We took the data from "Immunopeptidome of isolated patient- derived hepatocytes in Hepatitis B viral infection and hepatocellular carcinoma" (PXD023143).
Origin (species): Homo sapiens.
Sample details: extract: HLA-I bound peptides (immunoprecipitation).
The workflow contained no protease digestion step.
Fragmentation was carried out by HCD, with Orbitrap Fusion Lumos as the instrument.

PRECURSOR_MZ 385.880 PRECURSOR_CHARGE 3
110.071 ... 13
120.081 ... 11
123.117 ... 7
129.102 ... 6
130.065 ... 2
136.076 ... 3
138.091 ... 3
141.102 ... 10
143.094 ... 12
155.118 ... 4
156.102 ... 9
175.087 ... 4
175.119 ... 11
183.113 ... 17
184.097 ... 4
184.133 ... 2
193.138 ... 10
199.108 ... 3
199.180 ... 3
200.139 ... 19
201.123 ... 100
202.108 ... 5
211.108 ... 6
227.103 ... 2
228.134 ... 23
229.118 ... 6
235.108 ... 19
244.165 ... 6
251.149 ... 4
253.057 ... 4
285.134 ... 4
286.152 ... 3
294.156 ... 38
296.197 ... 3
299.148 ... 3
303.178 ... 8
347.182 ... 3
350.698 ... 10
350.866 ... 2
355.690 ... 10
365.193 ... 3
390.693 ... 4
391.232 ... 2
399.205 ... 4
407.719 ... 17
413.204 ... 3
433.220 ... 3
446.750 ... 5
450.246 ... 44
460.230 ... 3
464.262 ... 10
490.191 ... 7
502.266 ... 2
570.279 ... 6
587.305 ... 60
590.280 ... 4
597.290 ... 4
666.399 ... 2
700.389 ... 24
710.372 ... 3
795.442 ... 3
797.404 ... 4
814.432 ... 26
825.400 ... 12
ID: DLINIHFQR, 0.99
Modified residues: none | Molecular formula: C52H82N16O14 | Matched intensity: 69% | Bond coverage: 7 of 8 | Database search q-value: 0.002 | Protein: N-myc-interactor (NMI, Q13287) | Protein's organism: Homo sapiens | Residues whose order the peaks leave open: D1-L2
Ions assigned: {"imm H": 110.071, "imm F": 120.081, "y_1": 175.119, "int(IN-CO)": 200.139, "a_2": 201.123, "b_2-H2O": 211.108, "int(IN)": 228.134, "b_2": 229.118, "int(IH)": 251.149, "int(HF)": 285.134, "y_2-NH3": 286.152, "y_4++": 294.156, "y_2": 303.178, "y_5++": 350.698, "int(NIH)": 365.193, "y_6-NH3++": 399.205, "y_6++": 407.719, "y_3-NH3": 433.220, "y_3": 450.246, "y_7++": 464.262, "y_4-NH3": 570.279, "y_4": 587.305, "y_5": 700.389, "y_6-NH3": 797.404, "y_6": 814.432}